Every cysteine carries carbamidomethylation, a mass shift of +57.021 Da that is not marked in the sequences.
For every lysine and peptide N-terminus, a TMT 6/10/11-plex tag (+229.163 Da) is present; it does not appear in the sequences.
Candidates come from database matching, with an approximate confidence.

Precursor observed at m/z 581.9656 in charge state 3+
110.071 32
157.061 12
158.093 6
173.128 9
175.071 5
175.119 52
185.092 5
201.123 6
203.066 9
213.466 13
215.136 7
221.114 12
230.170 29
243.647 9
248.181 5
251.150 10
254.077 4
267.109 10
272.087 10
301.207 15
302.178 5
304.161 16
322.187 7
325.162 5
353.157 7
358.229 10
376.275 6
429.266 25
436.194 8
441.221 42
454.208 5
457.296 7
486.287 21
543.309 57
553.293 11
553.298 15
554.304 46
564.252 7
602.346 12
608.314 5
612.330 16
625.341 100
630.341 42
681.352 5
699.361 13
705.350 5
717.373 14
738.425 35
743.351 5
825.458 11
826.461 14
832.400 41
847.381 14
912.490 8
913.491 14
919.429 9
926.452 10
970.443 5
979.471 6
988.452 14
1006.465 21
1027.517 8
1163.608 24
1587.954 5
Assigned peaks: 110.071 is imm. H, 157.061 is int. SS-H2O, 158.093 is y1-NH3, 173.128 is int. SL-CO, 175.071 is int. SS, 175.119 is y1, 201.123 is int. SL, 203.066 is int. SD, 221.114 is y3^2, 230.170 is cleaved tag, 251.150 is int. LH, 267.109 is int. HE, 301.207 is b1, 304.161 is y2, 322.187 is int. ALH, 429.266 is b2, 441.221 is y3, 486.287 is b3, 543.309 is b4, 554.304 is y4, 602.346 is a5, 608.314 is y5-NH3, 612.330 is b5-H2O, 625.341 is y5, 630.341 is b5, 699.361 is b6-H2O, 717.373 is b6, 738.425 is y6, 825.458 is y7, 832.400 is b7, 912.490 is y8, 919.429 is b8, 988.452 is b9-H2O, 1006.465 is b9, 1027.517 is y9
Top candidate: AQGGSSDSSLALHER
How sure: very strong, 99%
Chemical formula: C68[13C]4H119N22[15N]O27
Mass error: -0.0 ppm
Explained intensity: 76%
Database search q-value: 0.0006
Protein's organism: Homo sapiens
Precursor neutral mass: 1742.875 Da
Stretches of unproven order: none

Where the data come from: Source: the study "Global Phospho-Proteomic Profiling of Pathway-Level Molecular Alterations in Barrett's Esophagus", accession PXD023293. The sample comes from Homo sapiens. Sample details: material: esophageal biopsy; multiplexed: Barrett's esophagus, paired adjacent normal and non-Barrett's control biopsies. Proteins were digested with trypsin. Mass spectrometer: Q Exactive HF-X. Fragment peaks have been charge-reduced to 1+ wherever their charge could be determined.